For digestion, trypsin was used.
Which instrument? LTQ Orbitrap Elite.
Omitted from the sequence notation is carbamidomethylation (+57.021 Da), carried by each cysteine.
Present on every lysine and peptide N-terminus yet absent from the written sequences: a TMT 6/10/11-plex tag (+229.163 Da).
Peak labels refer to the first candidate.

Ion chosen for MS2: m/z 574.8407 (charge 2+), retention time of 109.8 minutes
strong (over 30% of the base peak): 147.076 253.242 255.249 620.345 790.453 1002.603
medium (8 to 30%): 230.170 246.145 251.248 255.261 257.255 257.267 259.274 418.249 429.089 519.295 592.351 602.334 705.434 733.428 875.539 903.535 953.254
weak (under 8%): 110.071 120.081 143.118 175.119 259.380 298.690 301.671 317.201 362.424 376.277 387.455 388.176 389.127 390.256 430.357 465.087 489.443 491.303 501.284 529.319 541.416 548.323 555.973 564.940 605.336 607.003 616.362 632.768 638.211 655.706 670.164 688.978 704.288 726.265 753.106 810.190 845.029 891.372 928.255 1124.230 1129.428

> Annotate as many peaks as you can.
ion	m/z
y1	147.08
y2	246.15
b1	317.20
b2	418.25
b3	519.30
b4	620.35
b5	733.43
b6	790.45
b7	903.54
b8	1002.60
b3-H2O	501.28
b4-H2O	602.33
a2	390.26
a3	491.30
a4	592.35
a5	705.43
a7	875.54
whole tag	230.17

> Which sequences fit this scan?
- STTTIGLVQ	almost certain, 99%

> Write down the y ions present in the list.
y1 and y2.

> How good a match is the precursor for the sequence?
Error in ppm: +1.5 (calculated m/z 574.8398).

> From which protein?
C-1-tetrahydrofolate synthase, cytoplasmic (A0A3Q2CY29), residues 386 to 394 (not unique: other genes encoding it, 1).

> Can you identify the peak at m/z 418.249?
The signal at m/z 418.249 is annotated b2: the first 2 residues (ST), charge 1+.